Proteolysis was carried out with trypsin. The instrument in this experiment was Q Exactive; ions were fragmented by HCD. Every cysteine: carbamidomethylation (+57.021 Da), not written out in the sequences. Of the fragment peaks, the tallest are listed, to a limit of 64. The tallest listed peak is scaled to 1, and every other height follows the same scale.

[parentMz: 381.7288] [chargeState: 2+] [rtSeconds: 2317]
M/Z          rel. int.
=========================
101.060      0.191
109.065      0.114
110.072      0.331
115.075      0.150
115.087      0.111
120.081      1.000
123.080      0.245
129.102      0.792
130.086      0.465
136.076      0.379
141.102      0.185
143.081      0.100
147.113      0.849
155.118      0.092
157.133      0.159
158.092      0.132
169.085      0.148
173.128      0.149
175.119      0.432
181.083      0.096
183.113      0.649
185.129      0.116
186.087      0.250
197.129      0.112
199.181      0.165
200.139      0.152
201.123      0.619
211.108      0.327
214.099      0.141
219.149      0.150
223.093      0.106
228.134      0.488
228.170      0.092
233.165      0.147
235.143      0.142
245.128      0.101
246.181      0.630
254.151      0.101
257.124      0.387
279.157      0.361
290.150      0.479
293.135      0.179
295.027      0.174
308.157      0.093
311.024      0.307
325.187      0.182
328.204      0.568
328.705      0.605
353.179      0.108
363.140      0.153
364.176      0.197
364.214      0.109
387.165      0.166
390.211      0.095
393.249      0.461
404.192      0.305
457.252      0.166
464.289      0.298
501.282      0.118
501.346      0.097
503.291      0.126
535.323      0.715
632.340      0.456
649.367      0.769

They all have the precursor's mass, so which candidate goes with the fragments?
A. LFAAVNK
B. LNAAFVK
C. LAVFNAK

Choice B, LNAAFVK.

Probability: 0.99
Matched peaks:
120.081 immonium F
147.113 y1
129.102 y1-H2O
649.367 y6
535.323 y5
246.181 y2
228.134 b2
290.150 int. AAF
130.086 y1-NH3
393.249 y3
632.340 y6-NH3
257.124 int. NAA
211.108 b2-NH3
404.192 int. NAAF
464.289 y4
325.187 y6^2
200.139 a2
353.179 b4-NH3
228.170 y2-H2O